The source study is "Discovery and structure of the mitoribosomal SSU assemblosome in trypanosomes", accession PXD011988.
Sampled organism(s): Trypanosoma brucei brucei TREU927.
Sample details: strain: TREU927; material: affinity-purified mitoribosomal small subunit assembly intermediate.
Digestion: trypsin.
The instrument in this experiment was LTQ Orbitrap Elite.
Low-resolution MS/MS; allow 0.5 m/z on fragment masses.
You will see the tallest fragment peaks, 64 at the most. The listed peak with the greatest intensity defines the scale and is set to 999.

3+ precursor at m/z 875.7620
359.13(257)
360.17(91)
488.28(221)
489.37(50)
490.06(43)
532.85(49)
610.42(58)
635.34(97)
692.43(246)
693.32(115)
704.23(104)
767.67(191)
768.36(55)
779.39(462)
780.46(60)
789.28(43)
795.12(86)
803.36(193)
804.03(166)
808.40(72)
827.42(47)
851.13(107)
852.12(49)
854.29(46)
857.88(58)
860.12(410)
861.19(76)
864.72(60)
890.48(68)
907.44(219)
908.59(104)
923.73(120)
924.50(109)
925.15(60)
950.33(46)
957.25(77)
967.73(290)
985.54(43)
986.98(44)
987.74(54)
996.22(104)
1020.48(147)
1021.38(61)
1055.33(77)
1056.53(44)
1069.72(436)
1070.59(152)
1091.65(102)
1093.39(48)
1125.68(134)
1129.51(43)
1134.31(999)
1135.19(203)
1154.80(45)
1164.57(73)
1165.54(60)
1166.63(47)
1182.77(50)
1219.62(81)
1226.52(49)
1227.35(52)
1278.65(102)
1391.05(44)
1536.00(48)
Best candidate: AAGHGLWN[+0.9840]DLELQQALQSGFEPSR
P(correct): 0.95
Calculated mass: 2624.2619 Da
Precursor error: +0.9 ppm
Explained intensity: 68%
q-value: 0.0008
From protein: tRNA pseudouridine synthase A-like protein (Tb10.61.0690, Q387U9)
Location: 507-530
Taxon: Trypanosoma brucei
Observed mass: 2624.264 Da
What each peak is: 1134.31 (b21++) | 779.39 (y7) | 1069.72 (b20++) | 860.12 (b16++) | 967.73 (b18++) | 359.13 (y3) | 692.43 (y6) | 488.28 (y4) | 907.44 (y8) | 803.36 (b15++) | 767.67 (b14++) | 1020.48 (y9) | 851.13 (b16-H2O++) | 996.22 (b19++) | 704.23 (b13++) | 908.59 (y8 isotope) | 1091.65 (y10) | 1278.65 (b12) | 635.34 (y5) | 360.17 (y3 isotope) | 1219.62 (y11) | 808.40 (b8) | 890.48 (y8-NH3) | 1021.38 (y9 isotope) | 780.46 (y7 isotope) | 610.42 (y11++) | 1182.77 (b22++) | 986.98 (b19-H2O++)